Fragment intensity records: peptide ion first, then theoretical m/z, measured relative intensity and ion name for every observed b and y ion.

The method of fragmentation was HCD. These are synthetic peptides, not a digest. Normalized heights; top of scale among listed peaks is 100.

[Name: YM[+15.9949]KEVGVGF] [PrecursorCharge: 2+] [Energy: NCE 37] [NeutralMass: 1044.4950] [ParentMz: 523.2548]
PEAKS
<mz>166.086</mz><i>100</i> <y1>
<mz>223.108</mz><i>86</i> <y2>
<mz>311.106</mz><i>14</i> <b2>
<mz>322.176</mz><i>3</i> <y3>
<mz>362.670</mz><i>1</i> <b6(2+)>
<mz>439.201</mz><i>4</i> <b3>
<mz>478.266</mz><i>2</i> <y5>
<mz>568.244</mz><i>11</i> <b4>
<mz>667.312</mz><i>5</i> <b5>
<mz>724.333</mz><i>14</i> <b6>
<mz>735.404</mz><i>10</i> <y7>
<mz>823.402</mz><i>2</i> <b7>
<mz>880.423</mz><i>1</i> <b8>
<mz>882.439</mz><i>2</i> <y8>

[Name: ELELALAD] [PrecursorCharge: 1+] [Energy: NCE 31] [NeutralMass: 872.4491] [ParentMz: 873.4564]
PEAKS
<mz>243.134</mz><i>62</i> <b2>
<mz>318.166</mz><i>5</i> <y3>
<mz>372.177</mz><i>100</i> <b3>
<mz>389.203</mz><i>6</i> <y4>
<mz>485.261</mz><i>16</i> <b4>
<mz>502.287</mz><i>2</i> <y5>
<mz>556.298</mz><i>9</i> <b5>

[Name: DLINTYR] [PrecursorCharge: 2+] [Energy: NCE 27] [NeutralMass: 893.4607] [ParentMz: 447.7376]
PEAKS
<mz>175.119</mz><i>5</i> <y1>
<mz>229.118</mz><i>41</i> <b2>
<mz>333.682</mz><i>5</i> <y5(2+)>
<mz>338.182</mz><i>5</i> <y2>
<mz>342.202</mz><i>3</i> <b3>
<mz>439.230</mz><i>16</i> <y3>
<mz>553.273</mz><i>100</i> <y4>
<mz>666.357</mz><i>92</i> <y5>

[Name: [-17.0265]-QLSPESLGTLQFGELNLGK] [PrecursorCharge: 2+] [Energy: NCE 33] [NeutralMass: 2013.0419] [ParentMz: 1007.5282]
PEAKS
<mz>147.113</mz><i>19</i> <y1>
<mz>204.134</mz><i>60</i> <y2>
<mz>225.123</mz><i>5</i> <b2>
<mz>312.155</mz><i>5</i> <b3>
<mz>317.218</mz><i>39</i> <y3>
<mz>409.208</mz><i>32</i> <b4>
<mz>431.261</mz><i>43</i> <y4>
<mz>538.251</mz><i>56</i> <b5>
<mz>544.345</mz><i>36</i> <y5>
<mz>625.283</mz><i>20</i> <b6>
<mz>673.388</mz><i>10</i> <y6>
<mz>730.409</mz><i>51</i> <y7>
<mz>738.367</mz><i>3</i> <b7>
<mz>795.388</mz><i>7</i> <b8>
<mz>851.954</mz><i>9</i> <y16(2+)>
<mz>877.478</mz><i>100</i> <y8>
<mz>895.470</mz><i>5</i> <y17(2+)>
<mz>1005.536</mz><i>29</i> <y9>
<mz>1118.620</mz><i>20</i> <y10>
<mz>1219.668</mz><i>17</i> <y11>
<mz>1276.690</mz><i>62</i> <y12>
<mz>1389.774</mz><i>15</i> <y13>
<mz>1476.806</mz><i>14</i> <y14>

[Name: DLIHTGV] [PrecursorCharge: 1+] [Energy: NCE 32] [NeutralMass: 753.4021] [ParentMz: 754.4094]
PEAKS
<mz>229.118</mz><i>17</i> <b2>
<mz>276.155</mz><i>8</i> <y3>
<mz>342.202</mz><i>6</i> <b3>
<mz>413.214</mz><i>100</i> <y4>
<mz>479.261</mz><i>75</i> <b4>
<mz>526.298</mz><i>11</i> <y5>
<mz>580.309</mz><i>46</i> <b5>
<mz>637.330</mz><i>11</i> <b6>
<mz>639.382</mz><i>5</i> <y6>

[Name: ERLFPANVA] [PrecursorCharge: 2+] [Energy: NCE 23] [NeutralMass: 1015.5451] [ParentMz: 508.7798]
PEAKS
<mz>189.123</mz><i>12</i> <y2>
<mz>286.151</mz><i>1</i> <b2>
<mz>303.166</mz><i>2</i> <y3>
<mz>322.182</mz><i>3</i> <b5(2+)>
<mz>357.700</mz><i>4</i> <b6(2+)>
<mz>399.235</mz><i>2</i> <b3>
<mz>414.722</mz><i>40</i> <b7(2+)>
<mz>464.256</mz><i>40</i> <b8(2+)>
<mz>471.256</mz><i>8</i> <y5>
<mz>546.303</mz><i>27</i> <b4>
<mz>714.393</mz><i>14</i> <b6>
<mz>828.436</mz><i>100</i> <b7>
<mz>927.505</mz><i>3</i> <b8>

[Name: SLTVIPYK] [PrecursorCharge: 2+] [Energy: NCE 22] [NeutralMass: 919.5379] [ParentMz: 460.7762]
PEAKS
<mz>147.113</mz><i>2</i> <y1>
<mz>201.123</mz><i>36</i> <b2>
<mz>302.171</mz><i>7</i> <b3>
<mz>360.718</mz><i>7</i> <y6(2+)>
<mz>401.239</mz><i>2</i> <b4>
<mz>407.229</mz><i>25</i> <y3>
<mz>417.260</mz><i>2</i> <y7(2+)>
<mz>520.313</mz><i>16</i> <y4>
<mz>619.381</mz><i>15</i> <y5>
<mz>720.429</mz><i>100</i> <y6>

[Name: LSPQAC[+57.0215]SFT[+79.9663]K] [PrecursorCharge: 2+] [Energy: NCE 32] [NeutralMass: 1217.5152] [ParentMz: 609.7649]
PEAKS
<mz>147.113</mz><i>41</i> <y1>
<mz>201.123</mz><i>49</i> <b2>
<mz>509.707</mz><i>100</i> <y8(2+)>
<mz>553.223</mz><i>9</i> <y9(2+)>
<mz>562.227</mz><i>10</i> <y4>
<mz>722.258</mz><i>11</i> <y5>
<mz>793.295</mz><i>48</i> <y6>
<mz>1018.406</mz><i>64</i> <y8>
<mz>1105.438</mz><i>7</i> <y9>

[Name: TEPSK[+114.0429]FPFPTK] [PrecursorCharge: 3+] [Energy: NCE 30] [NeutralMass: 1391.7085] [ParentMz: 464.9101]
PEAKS
<mz>147.113</mz><i>17</i> <y1>
<mz>231.098</mz><i>67</i> <b2>
<mz>248.160</mz><i>13</i> <y2>
<mz>295.171</mz><i>15</i> <y5(2+)>
<mz>345.213</mz><i>100</i> <y3>
<mz>368.705</mz><i>1</i> <y6(2+)>
<mz>489.774</mz><i>2</i> <y7(2+)>
<mz>492.282</mz><i>18</i> <y4>
<mz>581.816</mz><i>79</i> <y9(2+)>
<mz>589.334</mz><i>62</i> <y5>
<mz>657.320</mz><i>3</i> <b5>
<mz>736.403</mz><i>18</i> <y6>
<mz>804.389</mz><i>2</i> <b6>
<mz>978.541</mz><i>5</i> <y7>
<mz>1065.573</mz><i>12</i> <y8>